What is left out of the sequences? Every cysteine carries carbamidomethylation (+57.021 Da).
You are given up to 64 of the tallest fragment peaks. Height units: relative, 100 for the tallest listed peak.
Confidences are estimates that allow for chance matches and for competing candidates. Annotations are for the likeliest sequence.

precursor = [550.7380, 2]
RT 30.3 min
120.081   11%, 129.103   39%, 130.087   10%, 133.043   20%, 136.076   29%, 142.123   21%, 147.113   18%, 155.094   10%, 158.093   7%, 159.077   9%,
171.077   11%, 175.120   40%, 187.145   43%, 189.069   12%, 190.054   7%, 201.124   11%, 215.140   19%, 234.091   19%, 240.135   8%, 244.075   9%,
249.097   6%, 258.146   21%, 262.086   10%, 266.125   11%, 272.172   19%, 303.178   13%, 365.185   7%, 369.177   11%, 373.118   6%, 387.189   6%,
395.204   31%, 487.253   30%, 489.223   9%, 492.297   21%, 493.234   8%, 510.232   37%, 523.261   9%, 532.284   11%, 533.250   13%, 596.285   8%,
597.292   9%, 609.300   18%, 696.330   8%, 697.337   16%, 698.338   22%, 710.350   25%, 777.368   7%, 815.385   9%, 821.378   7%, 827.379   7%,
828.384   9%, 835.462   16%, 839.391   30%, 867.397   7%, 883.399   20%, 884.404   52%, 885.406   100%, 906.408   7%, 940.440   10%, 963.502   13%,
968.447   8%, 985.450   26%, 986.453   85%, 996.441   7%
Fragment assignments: 175.120 y1 +R; 395.204 y3 +GY; 510.232 y4 +D; 609.300 y5 +V; 710.350 y6 +T; 839.391 y7 +E; 940.440 y8 +T; 262.086 b2 +CT; 158.093 y1-17; 821.378 y7-18; 244.075 b2-18; 373.118 b3-18; 133.043 a1; 234.091 a2; 136.076 imm. Y
Putative peptide: CTETVDGYR, 99%
Modifications: only the fixed ones; Elemental formula: C44H69N13O18S; Theoretical neutral mass: 1099.4604 Da; Matched intensity: 26%; Bonds covered: 7 of 8; Neutral mass: 1099.461 Da; Residues whose order the peaks leave open: G7-Y8

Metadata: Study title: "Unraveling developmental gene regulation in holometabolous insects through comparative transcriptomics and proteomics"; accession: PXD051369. organism=Bombyx mori. Cryo-milled whole animals lysed in LDS/DTT, short NuPAGE gel run, in-gel trypsin digestion, C18 StageTips; 50 cm C18 nanoLC, Orbitrap Exploris 480, positive mode, top-20 DDA; MaxQuant LFQ. The proteins were cleaved with trypsin. Acquired on Orbitrap Exploris 480 with HCD.